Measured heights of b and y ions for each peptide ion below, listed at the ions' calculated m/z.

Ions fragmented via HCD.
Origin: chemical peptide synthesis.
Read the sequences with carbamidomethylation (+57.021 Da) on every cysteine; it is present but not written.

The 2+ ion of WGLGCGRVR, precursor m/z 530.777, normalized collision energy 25
(175.119) 100 [y1]; (244.108) 47 [b2]
(274.187) 8 [y2]; (352.685) 29 [y6^2+]
(357.192) 12 [b3]; (409.227) 30 [y7^2+]
(437.737) 46 [y8^2+]; (487.310) 26 [y4]
(704.362) 33 [y6]; (787.367) 15 [b7]
(874.468) 12 [y8]; (886.435) 67 [b8]

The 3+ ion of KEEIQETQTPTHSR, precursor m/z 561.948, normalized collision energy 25
(175.119) 2 [y1]; (200.109) 2 [y3^2+]
(258.145) 2 [b2]; (262.151) 5 [y2]
(299.159) 43 [y5^2+]; (314.669) 3 [b5^2+]
(349.683) 17 [y6^2+]; (379.190) 5 [b6^2+]
(387.187) 4 [b3]; (399.210) 4 [y3]
(413.712) 5 [y7^2+]; (429.714) 9 [b7^2+]
(464.236) 14 [y8^2+]; (493.743) 9 [b8^2+]
(500.258) 13 [y4]; (500.271) 13 [b4]
(528.757) 6 [y9^2+]; (544.267) 38 [b9^2+]
(592.786) 8 [y10^2+]; (592.793) 8 [b10^2+]
(597.310) 100 [y5]; (628.330) 8 [b5]
(649.328) 5 [y11^2+]; (698.358) 26 [y6]
(711.847) 2 [b12^2+]; (713.850) 14 [y12^2+]
(755.363) 1 [b13^2+]; (757.373) 12 [b6]
(778.371) 24 [y13^2+]; (826.417) 7 [y7]
(858.420) 7 [b7]; (927.464) 3 [y8]
(986.479) 9 [b8]; (1087.527) 7 [b9]

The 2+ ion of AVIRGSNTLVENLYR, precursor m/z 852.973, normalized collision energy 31
(171.113) 18 [b2]; (175.119) 100 [y1]
(284.197) 19 [b3]; (338.182) 11 [y2]
(440.298) 30 [b4]; (451.266) 6 [y3]
(456.767) 11 [b9^2+]; (565.309) 56 [y4]
(627.844) 9 [b12^2+]; (684.386) 17 [b13^2+]
(694.352) 20 [y5]; (698.394) 7 [b7]
(711.378) 8 [y12^2+]; (767.920) 7 [y13^2+]
(793.420) 16 [y6]; (799.442) 11 [b8]
(906.504) 17 [y7]; (912.526) 25 [b9]
(1007.552) 14 [y8]; (1011.595) 26 [b10]
(1121.595) 7 [y9]; (1140.637) 55 [b11]
(1208.627) 10 [y10]; (1254.680) 20 [b12]
(1265.648) 55 [y11]; (1367.764) 17 [b13]
(1530.828) 33 [b14]

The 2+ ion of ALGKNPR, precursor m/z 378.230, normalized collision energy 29
(175.119) 9 [y1]; (185.128) 9 [b2]
(257.658) 2 [y4^2+]; (272.172) 8 [y2]
(286.169) 20 [y5^2+]; (342.711) 24 [y6^2+]
(386.215) 18 [y3]; (514.310) 8 [y4]
(571.331) 100 [y5]; (684.415) 4 [y6]

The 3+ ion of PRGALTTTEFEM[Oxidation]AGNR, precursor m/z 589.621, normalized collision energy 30
(175.119) 35 [y1]; (346.183) 75 [y3]
(382.220) 30 [b4]; (417.220) 78 [y4]
(420.687) 20 [y7^2+]; (464.248) 39 [b9^2+]
(495.304) 39 [b5]; (564.256) 87 [y5]
(596.352) 31 [b6]; (693.298) 92 [y6]
(697.399) 25 [b7]; (798.447) 20 [b8]
(840.367) 96 [y7]; (927.489) 100 [b9]
(969.409) 35 [y8]

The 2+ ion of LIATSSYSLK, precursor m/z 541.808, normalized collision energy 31
(147.113) 2 [y1]; (227.175) 24 [b2]
(260.197) 1 [y2]; (298.213) 3 [b3]
(347.229) 6 [y3]; (399.260) 1 [b4]
(510.292) 3 [y4]; (597.324) 4 [y5]
(684.356) 11 [y6]; (785.404) 20 [y7]
(856.441) 100 [y8]; (969.525) 8 [y9]

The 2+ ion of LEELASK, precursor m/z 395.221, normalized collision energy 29
(147.113) 47 [y1]; (234.145) 27 [y2]
(243.134) 35 [b2]; (305.182) 30 [y3]
(372.177) 17 [b3]; (418.266) 19 [y4]
(547.309) 100 [y5]; (676.351) 85 [y6]

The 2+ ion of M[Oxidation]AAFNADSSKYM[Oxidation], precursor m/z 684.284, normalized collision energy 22
(166.053) 25 [y1]; (219.080) 100 [b2]
(290.117) 77 [b3]; (329.117) 30 [y2]
(437.185) 34 [b4]; (457.212) 13 [y3]
(466.195) 1 [y8^2+]; (520.229) 2 [b10^2+]
(539.729) 4 [y9^2+]; (544.244) 17 [y4]
(551.228) 18 [b5]; (575.248) 9 [y10^2+]
(601.761) 8 [b11^2+]; (610.766) 2 [y11^2+]
(622.265) 24 [b6]; (631.276) 29 [y5]
(737.292) 12 [b7]; (746.303) 57 [y6]
(817.340) 50 [y7]; (824.324) 4 [b8]
(911.356) 4 [b9]; (931.383) 72 [y8]
(1039.451) 9 [b10]; (1078.451) 81 [y9]
(1149.488) 37 [y10]; (1202.515) 12 [b11]
(1220.525) 5 [y11]

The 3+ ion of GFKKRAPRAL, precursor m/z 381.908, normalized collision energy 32
(132.102) 3 [y1]; (205.097) 2 [b2]
(342.219) 6 [y6^2+]; (406.267) 45 [y7^2+]
(456.293) 5 [y4]; (470.314) 100 [y8^2+]
(527.330) 10 [y5]; (543.848) 10 [y9^2+]

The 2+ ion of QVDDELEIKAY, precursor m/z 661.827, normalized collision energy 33
(182.081) 63 [y1]; (228.134) 28 [b2]
(253.118) 25 [y2]; (381.213) 100 [y3]
(458.188) 4 [b4]; (494.297) 38 [y4]
(587.231) 8 [b5]; (623.340) 24 [y5]
(700.315) 4 [b6]; (736.424) 19 [y6]
(829.357) 10 [b7]; (865.467) 11 [y7]
(942.441) 5 [b8]; (980.494) 7 [y8]
(1095.520) 25 [y9]; (1194.589) 4 [y10]